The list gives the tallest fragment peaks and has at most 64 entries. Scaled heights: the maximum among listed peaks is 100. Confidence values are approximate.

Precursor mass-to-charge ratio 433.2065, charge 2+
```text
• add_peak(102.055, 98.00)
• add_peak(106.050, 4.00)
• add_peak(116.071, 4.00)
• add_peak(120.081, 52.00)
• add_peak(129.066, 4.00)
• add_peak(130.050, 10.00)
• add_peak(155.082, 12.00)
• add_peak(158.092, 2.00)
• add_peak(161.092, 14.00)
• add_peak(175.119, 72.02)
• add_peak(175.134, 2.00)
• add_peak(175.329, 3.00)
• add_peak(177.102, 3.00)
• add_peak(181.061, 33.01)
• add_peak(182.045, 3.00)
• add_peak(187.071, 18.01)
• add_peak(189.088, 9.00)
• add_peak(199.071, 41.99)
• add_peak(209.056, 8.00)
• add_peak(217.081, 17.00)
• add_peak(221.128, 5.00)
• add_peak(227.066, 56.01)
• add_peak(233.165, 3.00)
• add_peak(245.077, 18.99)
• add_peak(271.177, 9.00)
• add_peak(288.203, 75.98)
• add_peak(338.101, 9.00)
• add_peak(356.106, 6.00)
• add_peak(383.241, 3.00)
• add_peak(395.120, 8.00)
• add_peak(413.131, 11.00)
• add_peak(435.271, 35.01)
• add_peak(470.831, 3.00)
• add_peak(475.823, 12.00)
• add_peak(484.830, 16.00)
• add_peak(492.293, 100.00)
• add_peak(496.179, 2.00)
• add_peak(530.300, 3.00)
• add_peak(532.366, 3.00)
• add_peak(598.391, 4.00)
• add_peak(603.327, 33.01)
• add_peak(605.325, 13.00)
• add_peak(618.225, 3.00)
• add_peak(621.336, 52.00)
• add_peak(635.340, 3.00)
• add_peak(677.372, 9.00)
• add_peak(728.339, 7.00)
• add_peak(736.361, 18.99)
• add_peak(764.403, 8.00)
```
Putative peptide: EDEGFLR (prob. 0.99)
Modified residues: none
Monoisotopic mass: 864.3977 Da
Backbone bonds with an ion: 6 of 6
Protein: Potassium voltage-gated channel subfamily A member 3 (Kcna3, P16390)
Taxon: Mus musculus
Measured neutral mass: 864.398 Da
Stretches of unproven order: none
Peak identities:
```text
• add_peak(102.055, 98.00) "a1"
• add_peak(106.050, 4.00) "?"
• add_peak(116.071, 4.00) "?"
• add_peak(120.081, 52.00) "imm. F"
• add_peak(129.066, 4.00) "?"
• add_peak(130.050, 10.00) "?"
• add_peak(155.082, 12.00) "?"
• add_peak(158.092, 2.00) "y1-NH3"
• add_peak(161.092, 14.00) "?"
• add_peak(175.119, 72.02) "y1"
• add_peak(175.134, 2.00) "?"
• add_peak(175.329, 3.00) "?"
• add_peak(177.102, 3.00) "?"
• add_peak(181.061, 33.01) "?"
• add_peak(182.045, 3.00) "?"
• add_peak(187.071, 18.01) "int EG"
• add_peak(189.088, 9.00) "?"
• add_peak(199.071, 41.99) "?"
• add_peak(209.056, 8.00) "?"
• add_peak(217.081, 17.00) "a2"
• add_peak(221.128, 5.00) "?"
• add_peak(227.066, 56.01) "b2-H2O"
• add_peak(233.165, 3.00) "?"
• add_peak(245.077, 18.99) "b2"
• add_peak(271.177, 9.00) "y2-NH3"
• add_peak(288.203, 75.98) "y2"
• add_peak(338.101, 9.00) "?"
• add_peak(356.106, 6.00) "b3-H2O"
• add_peak(383.241, 3.00) "?"
• add_peak(395.120, 8.00) "?"
• add_peak(413.131, 11.00) "b4-H2O"
• add_peak(435.271, 35.01) "y3"
• add_peak(470.831, 3.00) "?"
• add_peak(475.823, 12.00) "?"
• add_peak(484.830, 16.00) "?"
• add_peak(492.293, 100.00) "y4"
• add_peak(496.179, 2.00) "?"
• add_peak(530.300, 3.00) "?"
• add_peak(532.366, 3.00) "?"
• add_peak(598.391, 4.00) "?"
• add_peak(603.327, 33.01) "y5-H2O"
• add_peak(605.325, 13.00) "?"
• add_peak(618.225, 3.00) "?"
• add_peak(621.336, 52.00) "y5"
• add_peak(635.340, 3.00) "?"
• add_peak(677.372, 9.00) "?"
• add_peak(728.339, 7.00) "?"
• add_peak(736.361, 18.99) "y6"
• add_peak(764.403, 8.00) "?"
```

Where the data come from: This one is from Mus musculus. The sample: material: brain. Digestion: trypsin. Measurements were performed with Q Exactive as the instrument.